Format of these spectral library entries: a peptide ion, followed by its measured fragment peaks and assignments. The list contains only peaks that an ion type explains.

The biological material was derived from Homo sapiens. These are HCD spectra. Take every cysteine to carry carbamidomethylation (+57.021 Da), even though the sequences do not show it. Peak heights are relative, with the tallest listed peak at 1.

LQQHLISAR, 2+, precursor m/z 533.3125
175.120,0.254 "y1";
242.150,0.695 "b2";
246.156,0.497 "y2";
333.189,0.261 "y3";
348.711,0.250 "y6^2";
403.737,0.238 "y7-H2O^2";
446.270,0.690 "y4";
559.356,0.560 "y5";
696.417,0.727 "y6";
824.477,1.000 "y7"
ID confidence: confident

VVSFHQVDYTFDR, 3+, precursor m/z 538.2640
120.081,0.477 "imm F";
136.076,1.000 "imm Y";
171.149,0.962 "a2";
175.119,0.707 "y1";
199.144,0.239 "b2";
266.125,0.237 "internal HQ";
354.155,0.195 "internal SFH-H2O";
372.166,0.401 "internal SFH";
500.226,0.217 "internal SFHQ";
590.773,0.565 "y9^2";
699.306,0.094 "y11-NH3^2";
701.324,0.417 "y5";
707.822,0.264 "y11^2";
816.354,0.352 "y6";
915.425,0.506 "y7";
1026.448,0.148 "y8-NH3";
1043.475,0.521 "y8"
ID confidence: confident

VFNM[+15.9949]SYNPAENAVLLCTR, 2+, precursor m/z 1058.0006
120.081,0.179 "imm F";
136.075,0.312 "imm Y";
141.102,0.111 "internal PA-CO";
169.097,0.096 "internal PA";
175.119,0.212 "y1";
219.149,0.101 "a2";
247.143,0.090 "b2";
262.086,0.201 "internal NM[+15.9949]";
262.119,0.093 "internal FN";
276.167,0.089 "y2";
283.140,0.072 "internal NPA";
361.188,0.186 "b3";
436.197,0.455 "y3";
549.279,0.380 "y4";
577.247,0.075 "b5-H2O";
662.367,0.377 "y5";
761.432,0.142 "y6";
832.468,0.092 "y7";
946.520,0.171 "y8";
1075.557,0.188 "y9";
1146.592,0.087 "y10";
1243.644,1.000 "y11";
1357.683,0.363 "y12";
1520.737,0.109 "y13";
1607.778,0.111 "y14"
ID confidence: confident

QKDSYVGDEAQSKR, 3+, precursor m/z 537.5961
101.071,0.144 "a1";
102.055,0.148 "imm E";
136.075,0.293 "imm Y";
175.119,0.165 "y1";
239.150,0.270 "b2-H2O";
240.134,0.259 "b2-NH3";
272.127,0.115 "internal VGD";
302.101,0.122 "internal GDE";
348.120,0.159 "internal DSY-H2O";
350.694,0.141 "y6-H2O^2";
355.168,0.138 "b3-NH3";
359.698,0.129 "y6^2";
366.131,0.199 "internal DSY";
390.245,0.328 "y3";
442.198,0.115 "b4-NH3";
445.724,0.204 "y8^2";
495.252,0.282 "y9^2";
518.304,0.521 "y4";
531.604,0.209 "precursor-H2O^3";
531.923,0.437 "precursor-NH3^3";
589.341,0.529 "y5";
604.285,0.201 "b5-H2O";
605.258,0.377 "b5-NH3";
620.314,0.124 "y11^2";
622.295,0.131 "b5";
703.352,0.111 "b6-H2O";
718.383,0.312 "y6";
890.431,1.000 "y8";
989.519,0.172 "y9"
ID confidence: confident

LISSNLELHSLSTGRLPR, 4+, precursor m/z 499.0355
102.055,0.212 "imm E";
110.071,0.422 "imm H";
147.076,0.223 "internal SS-CO";
173.128,0.226 "internal IS-CO";
175.072,0.121 "internal SS";
175.118,0.176 "y1";
199.180,1.000 "a2";
200.139,0.089 "internal NL-CO";
201.123,0.155 "internal IS";
202.081,0.118 "internal SN";
227.175,0.193 "b2";
228.134,0.105 "internal NL";
272.170,0.097 "y2";
289.113,0.116 "internal SSN";
493.789,0.232 "y9^2";
531.631,0.084 "y14^3";
553.805,0.114 "y10-NH3^2";
562.319,0.417 "y10^2";
589.656,0.160 "y16^3";
618.860,0.472 "y11^2";
674.374,0.092 "y12-H2O^2";
683.381,0.626 "y12^2";
739.924,0.218 "y13^2";
740.422,0.235 "y13^2+i";
788.438,0.109 "y14-NH3^2";
796.938,0.106 "y14^2";
797.441,0.146 "y14^2+i"
ID confidence: confident

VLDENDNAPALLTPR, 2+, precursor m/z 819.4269
175.120,0.090 "y1";
185.165,0.129 "a2";
213.161,0.077 "b2";
245.077,0.072 "internal DE";
272.172,0.413 "y2";
328.188,0.106 "b3";
358.162,0.023 "internal LDE";
359.122,0.056 "internal DEN";
373.221,0.747 "y3";
457.229,0.038 "b4";
468.295,0.030 "y4-H2O";
474.148,0.034 "internal DEND";
486.306,0.201 "y4";
599.391,0.118 "y5";
669.273,0.027 "b6-NH3";
670.429,0.032 "y6";
686.300,0.047 "b6";
767.480,1.000 "y7";
783.320,0.040 "b7-NH3";
838.516,0.206 "y8";
853.376,0.023 "b8-H2O";
854.358,0.130 "b8-NH3";
871.380,0.096 "b8";
952.562,0.171 "y9";
1067.586,0.098 "y10";
1181.633,0.119 "y11";
1265.638,0.042 "b12";
1425.703,0.049 "y13"
ID confidence: confident